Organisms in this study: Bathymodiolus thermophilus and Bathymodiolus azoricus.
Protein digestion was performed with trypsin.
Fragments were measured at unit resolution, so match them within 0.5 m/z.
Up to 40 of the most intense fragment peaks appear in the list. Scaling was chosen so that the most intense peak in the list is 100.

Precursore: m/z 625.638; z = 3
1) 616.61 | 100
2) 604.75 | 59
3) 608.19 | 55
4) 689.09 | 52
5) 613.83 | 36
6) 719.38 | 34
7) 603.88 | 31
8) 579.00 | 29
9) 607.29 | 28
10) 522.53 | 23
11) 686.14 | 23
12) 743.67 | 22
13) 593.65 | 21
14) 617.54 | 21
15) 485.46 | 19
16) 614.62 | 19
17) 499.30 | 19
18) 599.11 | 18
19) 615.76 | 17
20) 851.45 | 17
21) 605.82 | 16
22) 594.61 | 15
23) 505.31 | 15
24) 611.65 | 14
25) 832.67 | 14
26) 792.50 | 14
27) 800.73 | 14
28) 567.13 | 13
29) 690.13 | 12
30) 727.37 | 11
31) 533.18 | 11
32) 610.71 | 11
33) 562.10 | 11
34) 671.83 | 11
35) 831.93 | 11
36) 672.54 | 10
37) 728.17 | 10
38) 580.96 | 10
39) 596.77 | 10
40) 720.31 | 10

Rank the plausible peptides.
1) M(+15.99)EKQPLYHLVDDNEK - very strong

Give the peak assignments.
[(505.31, "y4"), (719.38, "y6"), (832.67, "y7"), (485.46, "y8^2"), (567.13, "y9^2"), (522.53, "b8^2"), (579.00, "b9^2"), (686.14, "b11^2"), (743.67, "b12^2 or b6"), (720.31, "y6 iso1")]

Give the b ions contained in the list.
b8, b9 and b11.